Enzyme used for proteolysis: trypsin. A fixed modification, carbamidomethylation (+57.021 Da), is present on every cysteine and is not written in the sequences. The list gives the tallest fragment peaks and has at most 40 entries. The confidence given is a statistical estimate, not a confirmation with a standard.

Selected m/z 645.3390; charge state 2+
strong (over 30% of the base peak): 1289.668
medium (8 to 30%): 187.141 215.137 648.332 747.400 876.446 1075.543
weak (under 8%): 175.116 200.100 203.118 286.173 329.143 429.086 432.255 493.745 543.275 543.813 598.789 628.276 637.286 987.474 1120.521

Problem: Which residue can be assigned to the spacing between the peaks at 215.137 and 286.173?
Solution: It works out to 71.036, which fits alanine (A) (residue mass 71.037).

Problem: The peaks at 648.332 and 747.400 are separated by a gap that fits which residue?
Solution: Observed 99.068, residue mass 99.068, matched to valine (V).

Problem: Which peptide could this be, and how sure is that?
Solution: TLAQEVSESGIR - 99%

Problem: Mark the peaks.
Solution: 175.116 -> y1, 187.141 -> a2, 215.137 -> b2, 286.173 -> b3, 329.143 -> internal AQE, 432.255 -> y4, 493.745 -> y9-H2O++, 543.275 -> b5, 648.332 -> y6, 747.400 -> y7, 876.446 -> y8, 987.474 -> y9-NH3, 1075.543 -> y10, 1289.668 -> prec